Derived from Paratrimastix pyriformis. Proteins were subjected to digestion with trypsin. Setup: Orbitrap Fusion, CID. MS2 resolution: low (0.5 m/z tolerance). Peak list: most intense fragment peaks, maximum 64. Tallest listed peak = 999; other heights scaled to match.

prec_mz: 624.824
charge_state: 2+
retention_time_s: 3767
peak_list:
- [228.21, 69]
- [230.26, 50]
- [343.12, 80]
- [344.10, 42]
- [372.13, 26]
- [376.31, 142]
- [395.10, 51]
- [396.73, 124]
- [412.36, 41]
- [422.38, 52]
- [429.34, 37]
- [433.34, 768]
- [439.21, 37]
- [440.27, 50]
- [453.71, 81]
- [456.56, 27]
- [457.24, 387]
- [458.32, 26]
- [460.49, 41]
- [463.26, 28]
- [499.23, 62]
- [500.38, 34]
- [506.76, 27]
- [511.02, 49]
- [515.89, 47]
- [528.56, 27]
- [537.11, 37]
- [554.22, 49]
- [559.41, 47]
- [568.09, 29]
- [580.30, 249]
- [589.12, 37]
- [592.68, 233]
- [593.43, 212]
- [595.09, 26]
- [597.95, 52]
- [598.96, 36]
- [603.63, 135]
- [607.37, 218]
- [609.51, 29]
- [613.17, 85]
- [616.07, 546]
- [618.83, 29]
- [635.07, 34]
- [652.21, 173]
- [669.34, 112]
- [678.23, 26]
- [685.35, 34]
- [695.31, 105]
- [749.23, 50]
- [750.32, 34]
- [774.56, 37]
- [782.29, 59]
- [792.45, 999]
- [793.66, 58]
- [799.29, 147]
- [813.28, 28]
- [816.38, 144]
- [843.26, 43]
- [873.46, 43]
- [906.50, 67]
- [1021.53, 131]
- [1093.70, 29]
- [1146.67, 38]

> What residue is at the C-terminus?
Lysine [K].

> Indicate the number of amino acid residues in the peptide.
It has 9 residues.

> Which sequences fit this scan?
1) LNDNPDFGK[TMT6plex] | 0.99

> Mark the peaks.
b2 228.21
b3 343.12
y1 376.31
y5^2 396.73
y2 433.34
b4-H2O 439.21
b4-NH3 440.27
y6^2 453.71
b4 457.24
b4 isotope 458.32
b5 554.22
y3 580.30
precursor-H2O^2 616.07
b6-NH3 652.21
b6 669.34
y4 695.31
y5 792.45
b7-NH3 799.29
b7 816.38
b8 873.46
y6 906.50
y7 1021.53